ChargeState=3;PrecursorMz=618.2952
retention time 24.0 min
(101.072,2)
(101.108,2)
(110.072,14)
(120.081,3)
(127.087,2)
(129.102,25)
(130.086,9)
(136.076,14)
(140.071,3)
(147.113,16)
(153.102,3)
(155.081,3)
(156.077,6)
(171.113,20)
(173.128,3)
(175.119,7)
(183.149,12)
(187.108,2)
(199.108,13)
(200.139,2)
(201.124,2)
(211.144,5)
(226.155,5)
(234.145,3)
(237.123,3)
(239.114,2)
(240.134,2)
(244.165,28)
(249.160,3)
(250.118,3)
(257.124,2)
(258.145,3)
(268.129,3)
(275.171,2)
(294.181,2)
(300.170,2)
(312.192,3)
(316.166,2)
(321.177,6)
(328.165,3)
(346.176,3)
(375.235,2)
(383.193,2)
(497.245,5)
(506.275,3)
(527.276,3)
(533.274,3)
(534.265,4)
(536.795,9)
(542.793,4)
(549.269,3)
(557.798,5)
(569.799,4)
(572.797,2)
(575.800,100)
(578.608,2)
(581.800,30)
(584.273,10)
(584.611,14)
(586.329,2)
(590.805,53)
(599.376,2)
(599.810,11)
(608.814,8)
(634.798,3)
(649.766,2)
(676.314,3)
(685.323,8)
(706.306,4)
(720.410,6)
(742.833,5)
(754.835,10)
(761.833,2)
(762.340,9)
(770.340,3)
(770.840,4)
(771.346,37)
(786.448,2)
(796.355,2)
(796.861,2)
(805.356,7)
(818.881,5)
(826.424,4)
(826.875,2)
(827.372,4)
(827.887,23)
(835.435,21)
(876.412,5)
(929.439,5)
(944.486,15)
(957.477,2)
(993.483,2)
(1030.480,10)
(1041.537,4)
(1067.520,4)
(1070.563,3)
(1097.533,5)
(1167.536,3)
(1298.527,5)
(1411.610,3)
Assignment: TPLGDTTHTCPRCPEPK
Confidence: 99%
Alternative assignments: none
Formula: C77H125N23O26S2 | Monoisotopic mass: 1851.8608 Da | Precursor error: +1.6 ppm | Share of listed intensity explained: 39% | Bonds covered: 13 of 16 | From protein: Immunoglobulin heavy constant gamma 3 (IGHG3, P01860) | Precursor neutral mass: 1851.864 Da | Order not fixed by the main ion series: P11-P14
Peak annotations:
Imm-K: 101.108
Imm-H: 110.072
y_1-H2O: 129.102
y_1-NH3: 130.086
y_1: 147.113
a_2: 171.113
y_3(2+): 187.108
b_2: 199.108
y_2-H2O: 226.155
y_2: 244.165
b_3-H2O: 294.181
b_3: 312.192
internal-PLGD: 383.193
y_10(2+): 584.273
y_16(3+): 584.611
y_11(2+): 634.798
y_12-H2O(2+): 676.314
y_12(2+): 685.323
y_13(2+): 742.833
y_14-H2O(2+): 762.340
y_14(2+): 771.346
b_15-H2O(2+): 796.355
b_15-H2O(2+)+i: 796.861
b_15(2+): 805.356
y_15-H2O(2+): 818.881
y_7: 826.424
y_15(2+): 827.887
y_16(2+): 876.412
y_8: 929.439
y_9: 1030.480
y_10: 1167.536

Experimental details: Organisms in this study: Homo sapiens and Mycobacterium tuberculosis H37Rv. Conditions of this sample: material: exhaled breath condensate; extract: total protein, trypsin digest. The sample was digested using trypsin. The mass spectrometer used for acquisition was Q Exactive HF-X.